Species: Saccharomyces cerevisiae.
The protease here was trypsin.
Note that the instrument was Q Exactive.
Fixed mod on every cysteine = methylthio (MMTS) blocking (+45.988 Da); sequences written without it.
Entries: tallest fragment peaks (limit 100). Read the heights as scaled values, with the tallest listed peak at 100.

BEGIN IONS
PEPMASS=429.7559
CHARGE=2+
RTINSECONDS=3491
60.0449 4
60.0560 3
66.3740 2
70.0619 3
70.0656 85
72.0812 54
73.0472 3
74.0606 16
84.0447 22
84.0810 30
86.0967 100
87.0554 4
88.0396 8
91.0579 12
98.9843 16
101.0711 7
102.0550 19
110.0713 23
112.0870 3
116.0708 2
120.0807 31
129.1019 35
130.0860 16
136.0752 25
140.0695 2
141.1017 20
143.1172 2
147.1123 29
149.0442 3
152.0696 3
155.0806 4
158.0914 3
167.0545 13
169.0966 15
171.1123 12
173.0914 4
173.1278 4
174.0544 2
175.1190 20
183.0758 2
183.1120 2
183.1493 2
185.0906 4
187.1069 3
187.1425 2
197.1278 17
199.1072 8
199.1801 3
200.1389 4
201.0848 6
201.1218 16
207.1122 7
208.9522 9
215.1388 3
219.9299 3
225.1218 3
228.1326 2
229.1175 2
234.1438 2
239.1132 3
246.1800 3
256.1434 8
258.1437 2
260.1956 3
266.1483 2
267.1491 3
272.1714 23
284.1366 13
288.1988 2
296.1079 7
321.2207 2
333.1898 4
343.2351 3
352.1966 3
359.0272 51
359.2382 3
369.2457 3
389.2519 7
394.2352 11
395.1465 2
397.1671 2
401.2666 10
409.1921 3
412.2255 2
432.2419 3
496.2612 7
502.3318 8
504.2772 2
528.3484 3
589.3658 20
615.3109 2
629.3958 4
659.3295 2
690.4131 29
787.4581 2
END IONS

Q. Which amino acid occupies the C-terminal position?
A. Arginine, symbol R.

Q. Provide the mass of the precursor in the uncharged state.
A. In daltons, 857.497, from (m/z − 1.00728) × 2.

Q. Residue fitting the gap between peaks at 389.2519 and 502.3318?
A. A difference of 113.0799 is observed; it matches leucine or isoleucine (L/I), residue mass 113.0841.

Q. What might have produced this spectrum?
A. APTSITLR
Confidence: very strong

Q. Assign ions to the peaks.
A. 175.1190 -> y1 | 288.1988 -> y2 | 389.2519 -> y3 | 502.3318 -> y4 | 589.3658 -> y5 | 690.4131 -> y6 | 787.4581 -> y7 | 394.2352 -> y7++ | 169.0966 -> b2 | 158.0914 -> y1-NH3 | 141.1017 -> a2 | 60.0449 -> Imm-S | 70.0656 -> Imm-P | 74.0606 -> Imm-T | 86.0967 -> Imm-L/I | 112.0870 -> Imm-R-NH3